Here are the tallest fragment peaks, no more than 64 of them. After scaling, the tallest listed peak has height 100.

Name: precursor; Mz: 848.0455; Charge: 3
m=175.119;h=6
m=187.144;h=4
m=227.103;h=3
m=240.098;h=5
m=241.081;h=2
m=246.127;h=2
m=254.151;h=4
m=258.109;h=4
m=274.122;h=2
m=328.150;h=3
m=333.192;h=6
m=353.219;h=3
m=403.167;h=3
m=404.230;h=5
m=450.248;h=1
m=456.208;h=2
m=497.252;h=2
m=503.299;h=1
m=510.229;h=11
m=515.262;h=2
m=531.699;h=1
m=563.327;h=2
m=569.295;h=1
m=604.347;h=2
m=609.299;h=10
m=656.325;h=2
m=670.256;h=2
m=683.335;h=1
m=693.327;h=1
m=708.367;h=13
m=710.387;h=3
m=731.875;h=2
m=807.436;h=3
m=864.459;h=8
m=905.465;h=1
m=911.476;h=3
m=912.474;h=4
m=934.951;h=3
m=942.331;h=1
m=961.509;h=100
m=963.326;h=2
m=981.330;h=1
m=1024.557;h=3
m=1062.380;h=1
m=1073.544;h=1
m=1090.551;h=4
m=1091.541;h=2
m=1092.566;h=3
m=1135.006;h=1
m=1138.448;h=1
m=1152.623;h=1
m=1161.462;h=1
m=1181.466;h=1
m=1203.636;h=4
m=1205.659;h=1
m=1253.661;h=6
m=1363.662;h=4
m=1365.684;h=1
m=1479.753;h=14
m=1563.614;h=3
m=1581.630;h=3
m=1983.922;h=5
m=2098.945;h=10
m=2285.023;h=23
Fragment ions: 175.119 y1 +R | 510.229 y4 +GYD | 609.299 y5 +V | 708.367 y6 +V | 807.436 y7 +V | 864.459 y8 +G | 961.509 y9 +P | 1090.551 y10 +E | 1203.636 y11 +L | 1363.662 y12 +C(cam) | 731.875 y13²⁺ +V | 1983.922 y18 | 2098.945 y19 +D | 2285.023 y20 +W | 258.109 b2 +EQ | 981.330 b8 | 1581.630 b13 | 240.098 b2-H2O | 241.081 b2-NH3 | 963.326 b8-H2O | 1062.380 b9-H2O | 1161.462 b10-H2O | 1563.614 b13-H2O | 227.103 internal EP | 246.127 internal C(cam)L-CO | 254.151 internal PGV | 274.122 internal C(cam)L | 353.219 internal PGVV | 403.167 internal C(cam)LE
Best candidate: EQWDDGNNVVC(cam)LEPGVVVGYDR, carrying a sodium ion in place of a proton (+21.982 Da) at an undetermined site
Confidence: 90%
Protein match: Arginine deiminase (arcA, P13981)

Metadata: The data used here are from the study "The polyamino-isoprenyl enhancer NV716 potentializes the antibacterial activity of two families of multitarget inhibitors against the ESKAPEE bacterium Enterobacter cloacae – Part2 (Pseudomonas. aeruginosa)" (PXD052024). Organism: Pseudomonas aeruginosa BWHPSA046. Sample details: strain: PAO1; material: total cell lysate; extract: streptavidin enrichment of desthiobiotin-clicked proteins. Protease for the digest: trypsin. Instrument: Q Exactive Plus. Fragments with a clear isotope pattern were recalculated as singly charged ions.